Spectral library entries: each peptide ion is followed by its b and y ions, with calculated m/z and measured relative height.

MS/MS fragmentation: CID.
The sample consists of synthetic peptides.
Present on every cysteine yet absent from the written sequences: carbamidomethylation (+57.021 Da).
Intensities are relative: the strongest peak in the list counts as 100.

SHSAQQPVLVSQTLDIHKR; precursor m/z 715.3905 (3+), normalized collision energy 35
225.0982 | 8% b2
277.1821 | 2% y4²⁺
303.2139 | 2% y2
312.1302 | 2% b3
383.1674 | 1% b4
418.2065 | 3% b8²⁺
440.2728 | 4% y3
441.7614 | 2% y7²⁺
474.7485 | 2% b9²⁺
511.2259 | 3% b5
524.2827 | 2% b10²⁺
549.3067 | 4% y9²⁺
553.3569 | 7% y4
567.7988 | 1% b11²⁺
598.8409 | 3% y10²⁺
639.2845 | 7% b6
655.3830 | 3% y11²⁺
668.3839 | 5% y5
682.3519 | 2% b13²⁺
736.3373 | 1% b7
753.4435 | 14% y13²⁺
781.4679 | 4% y6
796.4073 | 2% b15²⁺
817.4728 | 7% y14²⁺
835.4057 | 3% b8
852.9494 | 1% b16²⁺
881.5021 | 8% y15²⁺
882.5156 | 7% y7
917.0207 | 63% y16²⁺
921.4789 | 2% b17²⁺
948.4897 | 4% b9
960.5367 | 100% y17²⁺
985.5264 | 6% b18²⁺
1010.5742 | 2% y8
1029.0662 | 2% y18²⁺
1047.5582 | 3% b10
1097.6062 | 8% y9
1196.6746 | 3% y10
1309.7587 | 1% y11
1505.8799 | 1% y13

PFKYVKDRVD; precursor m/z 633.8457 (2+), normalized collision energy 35
233.1132 | 8% y2
245.1284 | 9% b2
318.1812 | 1% b5²⁺
373.2234 | 15% b3
389.2143 | 21% y3
447.7376 | 4% y7²⁺
504.2412 | 30% y4
511.7851 | 60% y8²⁺
517.7927 | 24% b8²⁺
536.2867 | 65% b4
567.3269 | 100% b9²⁺
585.3193 | 27% y9²⁺
731.4046 | 39% y6
763.4501 | 8% b6
878.4771 | 8% b7
894.4680 | 55% y7
1022.5629 | 12% y8

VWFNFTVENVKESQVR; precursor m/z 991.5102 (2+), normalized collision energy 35
286.1550 | 3% b2
402.2459 | 3% y3
433.2234 | 3% b3
489.2780 | 28% y4
544.7884 | 1% y9²⁺
547.2664 | 4% b4
594.3226 | 3% y10²⁺
618.3206 | 36% y5
644.8464 | 3% y11²⁺
682.8535 | 1% b11²⁺
694.3348 | 13% b5
718.3806 | 11% y12²⁺
746.4155 | 48% y6
747.3748 | 20% b12²⁺
775.4021 | 26% y13²⁺
790.8908 | 2% b13²⁺
795.3824 | 6% b6
845.4839 | 21% y7
848.9363 | 100% y14²⁺
854.9201 | 11% b14²⁺
894.4509 | 6% b7
904.4543 | 3% b15²⁺
941.9760 | 31% y15²⁺
959.5269 | 79% y8
1023.4935 | 5% b8
1088.5695 | 69% y9
1137.5364 | 5% b9
1187.6378 | 44% y10
1236.6047 | 19% b10
1288.6855 | 70% y11
1364.6997 | 2% b11
1435.7540 | 21% y12
1493.7423 | 16% b12
1549.7969 | 16% y13
1580.7744 | 1% b13
1696.8654 | 9% y14
1708.8330 | 3% b14
1807.9014 | 9% b15

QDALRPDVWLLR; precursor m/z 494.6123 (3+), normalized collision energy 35
288.2030 | 29% y2
294.1868 | 43% y4²⁺
401.2871 | 86% y3
449.7609 | 43% y7²⁺
527.8115 | 100% y8²⁺
584.3151 | 43% b5
587.3664 | 86% y4
619.8720 | 86% y10²⁺
677.3855 | 29% y11²⁺
686.4348 | 29% y5

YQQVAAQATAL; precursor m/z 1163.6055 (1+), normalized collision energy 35
420.1878 | 1% b3
519.2562 | 1% b4
574.3195 | 2% y6
590.2933 | 5% b5
645.3566 | 3% y7
661.3304 | 8% b6
744.4250 | 5% y8
789.3890 | 16% b7
860.4261 | 31% b8
872.4836 | 4% y9
961.4738 | 32% b9
1032.5109 | 100% b10

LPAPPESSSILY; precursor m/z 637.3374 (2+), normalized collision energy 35
182.0812 | 9% y1
211.1441 | 5% b2
282.1812 | 12% b3
295.1652 | 29% y2
408.2493 | 2% y3
476.2867 | 3% b5
495.2813 | 5% y4
582.3134 | 5% y5
605.3293 | 12% b6
669.3454 | 3% y6
692.3614 | 5% b7
779.3934 | 5% b8
866.4254 | 9% b9
979.5095 | 93% b10
992.4935 | 9% y9
1092.5935 | 100% b11